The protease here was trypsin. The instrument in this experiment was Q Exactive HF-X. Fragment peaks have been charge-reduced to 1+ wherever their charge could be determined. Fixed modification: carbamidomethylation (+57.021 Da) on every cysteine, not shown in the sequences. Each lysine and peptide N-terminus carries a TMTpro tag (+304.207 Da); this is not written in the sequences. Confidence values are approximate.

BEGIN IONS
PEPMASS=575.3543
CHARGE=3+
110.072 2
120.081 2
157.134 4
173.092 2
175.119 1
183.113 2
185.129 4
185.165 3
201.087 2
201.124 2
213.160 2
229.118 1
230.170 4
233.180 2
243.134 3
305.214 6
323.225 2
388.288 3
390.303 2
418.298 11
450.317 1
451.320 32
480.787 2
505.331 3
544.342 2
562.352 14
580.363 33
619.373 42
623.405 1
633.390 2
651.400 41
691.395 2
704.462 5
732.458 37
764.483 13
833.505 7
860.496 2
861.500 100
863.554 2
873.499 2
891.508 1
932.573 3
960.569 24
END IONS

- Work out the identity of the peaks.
  internal-LA-CO at 157.134, internal-AE-CO at 173.092, internal-LA at 185.129, internal-VL-CO at 185.165, internal-AE at 201.087, internal-EV-CO at 201.124, internal-VL at 213.160, internal-EV at 229.118, internal-LE at 243.134, tag ion at 305.214, a1 at 390.303, b1 at 418.298, y1 at 451.320, b2 at 505.331, b3-H2O at 544.342, b3 at 562.352, y2 at 580.363, b4 at 619.373, y3-H2O at 633.390, y3 at 651.400, a5 at 704.462, b5 at 732.458, y4 at 764.483, a6 at 833.505, b6 at 861.500, y5 at 863.554, a7 at 932.573, b7 at 960.569

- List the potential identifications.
  ISGGLEVLAEK
Confidence: 99%